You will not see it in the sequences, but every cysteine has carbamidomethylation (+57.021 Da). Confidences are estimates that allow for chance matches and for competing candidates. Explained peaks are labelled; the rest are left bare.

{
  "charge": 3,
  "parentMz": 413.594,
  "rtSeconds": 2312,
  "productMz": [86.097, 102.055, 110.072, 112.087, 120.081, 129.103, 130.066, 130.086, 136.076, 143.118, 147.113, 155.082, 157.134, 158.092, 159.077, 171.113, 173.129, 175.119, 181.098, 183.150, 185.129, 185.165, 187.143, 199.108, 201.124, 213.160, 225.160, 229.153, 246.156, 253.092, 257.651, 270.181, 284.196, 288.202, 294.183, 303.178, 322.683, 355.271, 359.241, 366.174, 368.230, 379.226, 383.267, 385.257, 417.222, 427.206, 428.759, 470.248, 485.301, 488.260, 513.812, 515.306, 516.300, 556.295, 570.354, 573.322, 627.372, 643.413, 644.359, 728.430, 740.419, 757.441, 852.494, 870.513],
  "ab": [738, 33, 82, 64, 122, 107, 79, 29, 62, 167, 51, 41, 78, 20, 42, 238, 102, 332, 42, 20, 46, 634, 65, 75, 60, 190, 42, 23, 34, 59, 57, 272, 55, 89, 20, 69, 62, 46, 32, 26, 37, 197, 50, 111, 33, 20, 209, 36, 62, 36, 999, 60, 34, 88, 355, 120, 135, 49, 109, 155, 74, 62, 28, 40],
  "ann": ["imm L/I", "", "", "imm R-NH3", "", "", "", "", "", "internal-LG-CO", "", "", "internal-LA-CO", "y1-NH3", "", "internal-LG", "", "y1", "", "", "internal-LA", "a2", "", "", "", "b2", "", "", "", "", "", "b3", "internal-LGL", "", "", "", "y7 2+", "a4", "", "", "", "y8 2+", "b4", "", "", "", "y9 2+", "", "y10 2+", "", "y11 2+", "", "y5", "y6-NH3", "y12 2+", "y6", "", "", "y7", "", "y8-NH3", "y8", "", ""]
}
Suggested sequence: VLGLVLAGGAGRR [99%]
Modified residues: none
Monoisotopic mass: 1237.7619 Da
Share of listed intensity explained: 71%
Bonds covered: 9 of 12
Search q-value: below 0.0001
Protein's organism: Frankia alni
Measured neutral mass: 1237.760 Da
Stretches of unproven order: G9-R12

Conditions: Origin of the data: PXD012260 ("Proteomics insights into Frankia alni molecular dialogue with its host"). Species: Frankia alni ACN14a. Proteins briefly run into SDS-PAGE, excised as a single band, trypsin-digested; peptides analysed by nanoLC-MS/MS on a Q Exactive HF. Sample details: strain: ACN14a. The digest was prepared with trypsin.